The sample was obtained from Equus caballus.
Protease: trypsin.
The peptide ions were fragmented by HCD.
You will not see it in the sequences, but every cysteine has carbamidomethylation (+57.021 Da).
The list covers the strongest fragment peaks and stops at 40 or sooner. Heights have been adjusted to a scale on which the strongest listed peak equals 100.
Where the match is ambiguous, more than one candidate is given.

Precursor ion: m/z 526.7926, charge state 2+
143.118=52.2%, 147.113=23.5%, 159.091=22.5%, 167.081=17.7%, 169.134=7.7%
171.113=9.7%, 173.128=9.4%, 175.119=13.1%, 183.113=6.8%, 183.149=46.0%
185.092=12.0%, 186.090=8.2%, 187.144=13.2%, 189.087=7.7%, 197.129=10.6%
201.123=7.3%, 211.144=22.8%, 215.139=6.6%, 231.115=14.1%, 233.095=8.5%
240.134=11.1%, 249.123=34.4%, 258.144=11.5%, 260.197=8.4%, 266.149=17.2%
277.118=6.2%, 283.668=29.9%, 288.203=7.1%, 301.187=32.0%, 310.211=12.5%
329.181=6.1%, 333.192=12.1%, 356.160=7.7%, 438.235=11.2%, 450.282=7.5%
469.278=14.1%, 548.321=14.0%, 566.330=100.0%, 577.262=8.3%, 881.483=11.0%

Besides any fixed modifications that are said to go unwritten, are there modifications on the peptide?
No reportable modification.

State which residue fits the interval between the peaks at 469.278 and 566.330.
Observed 97.052, residue mass 97.053, matched to proline (P).

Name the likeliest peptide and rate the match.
{"EFPLPPAPGK": "99%"}

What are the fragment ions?
  147.11 y_1
  249.12 a_2
  266.15 internal PPA
  277.12 b_2
  283.67 y_6²⁺
  301.19 y_3
  356.16 b_3-H2O
  469.28 y_5
  566.33 y_6

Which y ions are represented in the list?
y1, y3, y5 and y6.

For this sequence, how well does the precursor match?
Calculated m/z 526.7924 implies an error of +0.4 ppm.